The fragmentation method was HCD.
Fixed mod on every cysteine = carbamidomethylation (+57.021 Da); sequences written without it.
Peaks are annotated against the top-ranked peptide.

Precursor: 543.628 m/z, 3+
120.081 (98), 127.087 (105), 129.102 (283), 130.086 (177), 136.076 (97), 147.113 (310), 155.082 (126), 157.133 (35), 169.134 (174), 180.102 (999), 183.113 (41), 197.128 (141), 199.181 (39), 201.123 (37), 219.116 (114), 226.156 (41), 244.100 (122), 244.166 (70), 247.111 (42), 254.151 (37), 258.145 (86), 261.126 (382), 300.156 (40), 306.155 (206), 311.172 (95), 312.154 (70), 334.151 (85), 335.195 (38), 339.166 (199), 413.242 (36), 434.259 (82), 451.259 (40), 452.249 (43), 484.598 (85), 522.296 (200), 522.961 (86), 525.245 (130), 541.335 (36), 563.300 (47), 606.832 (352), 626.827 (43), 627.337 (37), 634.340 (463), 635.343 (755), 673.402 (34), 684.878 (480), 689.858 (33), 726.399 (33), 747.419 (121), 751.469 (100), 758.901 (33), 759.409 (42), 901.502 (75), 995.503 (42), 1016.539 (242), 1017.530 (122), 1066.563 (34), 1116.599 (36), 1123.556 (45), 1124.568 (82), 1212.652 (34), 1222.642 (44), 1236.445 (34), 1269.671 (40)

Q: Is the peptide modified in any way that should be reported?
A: Yes, the peptide is modified: oxidation on M2.

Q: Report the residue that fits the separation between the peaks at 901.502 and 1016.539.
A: That is a gap of 115.037, so it matches aspartate (D) (residue mass 115.027).

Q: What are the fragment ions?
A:
147.113: y1
673.402: y5
901.502: y7
451.259: y7++
1016.539: y8
1212.652: y10
606.832: y10++
1269.671: y11
635.343: y11++
684.878: y12++
261.126: b2
129.102: y1-H2O
130.086: y1-NH3
258.145: y2-NH3
626.827: y11-NH3++
197.128: b2-CH4SO
522.296: parent-CH4SO+++
254.151: int. VGP
312.154: int. PVD

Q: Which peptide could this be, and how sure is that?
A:
- LM[+15.9949]VGPVDEVRELQK (0.99)

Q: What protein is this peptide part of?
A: Cathepsin D (CTSD, P07339), residues 300 to 313.

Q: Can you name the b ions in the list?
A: b2.

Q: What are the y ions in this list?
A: y1, y5, y7, y8, y10, y11 and y12.